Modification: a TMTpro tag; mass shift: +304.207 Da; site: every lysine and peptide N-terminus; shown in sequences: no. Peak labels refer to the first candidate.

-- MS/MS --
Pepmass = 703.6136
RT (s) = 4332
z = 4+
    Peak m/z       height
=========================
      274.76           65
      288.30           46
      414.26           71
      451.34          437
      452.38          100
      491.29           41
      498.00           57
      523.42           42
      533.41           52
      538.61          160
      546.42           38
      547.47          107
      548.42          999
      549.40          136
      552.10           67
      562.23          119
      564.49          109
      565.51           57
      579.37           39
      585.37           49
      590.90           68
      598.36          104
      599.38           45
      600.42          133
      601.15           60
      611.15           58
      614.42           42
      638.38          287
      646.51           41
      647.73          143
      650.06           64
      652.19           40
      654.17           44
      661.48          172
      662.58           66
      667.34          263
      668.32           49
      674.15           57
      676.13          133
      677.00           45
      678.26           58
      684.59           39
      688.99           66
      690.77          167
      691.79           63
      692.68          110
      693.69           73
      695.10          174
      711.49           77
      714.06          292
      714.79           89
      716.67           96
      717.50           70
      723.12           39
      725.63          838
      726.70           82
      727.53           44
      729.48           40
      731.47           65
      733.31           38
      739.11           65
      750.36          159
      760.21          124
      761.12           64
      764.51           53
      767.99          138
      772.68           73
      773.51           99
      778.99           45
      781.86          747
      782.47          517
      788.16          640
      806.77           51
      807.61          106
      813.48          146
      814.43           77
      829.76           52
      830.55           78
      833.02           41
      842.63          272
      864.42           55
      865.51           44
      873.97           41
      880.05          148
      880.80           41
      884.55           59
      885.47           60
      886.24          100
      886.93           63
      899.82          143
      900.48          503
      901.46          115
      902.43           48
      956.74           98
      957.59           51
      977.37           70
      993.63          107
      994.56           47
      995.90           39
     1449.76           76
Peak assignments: {"y2 +LR": 288.30, "y3 +Y": 451.34, "y4 +F": 598.36, "y6 +SQ": 813.48, "y7 +S": 900.48, "y10^2+ +ADL": 600.42, "y17^2+": 993.63, "b11^2+": 714.06, "b13^2+ +WA": 842.63, "b14^2+ +D": 899.82, "b15^2+ +L": 956.74, "a3": 548.42, "a4": 661.48, "y3 13C": 452.38, "y4 13C": 599.38, "y6 13C": 814.43, "y7 13C": 901.46}
Candidate: AVTLHDQGTAQWADLSSQFYLR
Match probability: 0.99
PTMs: only the fixed ones | Molecular formula: C120[13C]7H192N32[15N]2O38 | Calculated mass: 2810.4312 Da | Mass error: -2.1 ppm | Share of listed intensity explained: 30% | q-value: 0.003 | Protein: Ubiquitin-like modifier-activating enzyme 1 (UBA1, P22314) | Protein's organism: Homo sapiens | Order taken from the database: A1-H5, D6-Q11, S17-Q18, L21-R22

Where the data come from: Sample from Homo sapiens. Sample details: strain: HEK293T; material: cultured cells; extract: AHA-labelled newly synthesized proteins, streptavidin enrichment. Proteins were cut into peptides with trypsin. Run on Orbitrap Fusion Lumos, fragmented with CID. Fragment masses are of low resolution, good to about 0.5 m/z.